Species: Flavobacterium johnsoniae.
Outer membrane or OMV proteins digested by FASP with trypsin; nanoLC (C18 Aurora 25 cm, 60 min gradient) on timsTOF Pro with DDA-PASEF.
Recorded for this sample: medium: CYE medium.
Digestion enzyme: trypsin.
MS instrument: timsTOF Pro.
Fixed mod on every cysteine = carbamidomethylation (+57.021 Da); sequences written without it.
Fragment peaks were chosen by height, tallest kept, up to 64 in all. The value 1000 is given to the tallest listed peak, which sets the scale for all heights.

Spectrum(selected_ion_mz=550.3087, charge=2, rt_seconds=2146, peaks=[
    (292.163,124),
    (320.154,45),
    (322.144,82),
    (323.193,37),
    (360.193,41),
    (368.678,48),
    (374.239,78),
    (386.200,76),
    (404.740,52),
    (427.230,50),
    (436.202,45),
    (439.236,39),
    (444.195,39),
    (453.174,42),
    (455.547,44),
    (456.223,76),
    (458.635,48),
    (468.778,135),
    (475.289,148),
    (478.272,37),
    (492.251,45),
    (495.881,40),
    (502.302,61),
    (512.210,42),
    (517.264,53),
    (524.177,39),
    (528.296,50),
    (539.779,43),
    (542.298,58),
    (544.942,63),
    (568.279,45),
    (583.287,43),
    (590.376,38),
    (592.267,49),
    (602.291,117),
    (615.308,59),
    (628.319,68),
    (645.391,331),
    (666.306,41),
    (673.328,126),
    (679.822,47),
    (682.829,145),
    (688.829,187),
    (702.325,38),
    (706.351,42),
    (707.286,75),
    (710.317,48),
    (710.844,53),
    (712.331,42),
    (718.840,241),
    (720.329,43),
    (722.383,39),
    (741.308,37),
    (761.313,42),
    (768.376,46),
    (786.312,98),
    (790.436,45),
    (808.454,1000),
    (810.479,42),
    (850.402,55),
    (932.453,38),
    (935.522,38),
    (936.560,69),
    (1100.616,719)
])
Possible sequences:
1) YKYGITLGGK	near certain
Mods: none
Formula: C52H82N12O14
Calculated mass: 1098.6073 Da
Observed mass: 1098.603 Da
Order not shown by the fragments: G4-I5, L7-K10
Explained peaks: y4 374.24 | y5 475.29 | y7 645.39 | y8 808.45 | y9(2+) 468.78 | b2 292.16 | a3 427.23